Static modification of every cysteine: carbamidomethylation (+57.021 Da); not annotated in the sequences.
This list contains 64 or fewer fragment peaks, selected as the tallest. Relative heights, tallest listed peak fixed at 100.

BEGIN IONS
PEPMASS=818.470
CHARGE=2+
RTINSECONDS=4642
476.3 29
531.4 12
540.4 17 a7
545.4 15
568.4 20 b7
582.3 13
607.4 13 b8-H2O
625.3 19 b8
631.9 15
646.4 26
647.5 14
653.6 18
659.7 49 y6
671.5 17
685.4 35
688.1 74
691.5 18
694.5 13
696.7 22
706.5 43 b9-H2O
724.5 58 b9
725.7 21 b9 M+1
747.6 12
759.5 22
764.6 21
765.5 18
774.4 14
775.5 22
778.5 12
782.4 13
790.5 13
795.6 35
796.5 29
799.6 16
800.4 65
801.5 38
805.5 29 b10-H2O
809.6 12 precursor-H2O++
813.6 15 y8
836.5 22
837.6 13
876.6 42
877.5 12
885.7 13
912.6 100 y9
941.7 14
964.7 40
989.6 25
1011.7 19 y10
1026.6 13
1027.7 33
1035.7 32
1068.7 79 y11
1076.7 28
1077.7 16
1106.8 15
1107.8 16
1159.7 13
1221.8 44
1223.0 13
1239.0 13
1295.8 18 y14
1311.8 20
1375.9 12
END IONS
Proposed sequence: AGLVGGLGVVPGANIGER (prob. 70%)
Measured neutral mass: 1634.925 Da

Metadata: Taxon: Myxococcus xanthus DK 1622. Recorded for this sample: strain: DK1622; material: colony cells from interaction zone; medium: CTT agar (1.5%); pairing: wild type with wild type (non-boundary); genotype: wild type. The protein sample was treated with trypsin for digestion. How were the spectra acquired? On LTQ Orbitrap Velos, using CID. Fragments were measured at unit resolution, so match them within 0.5 m/z.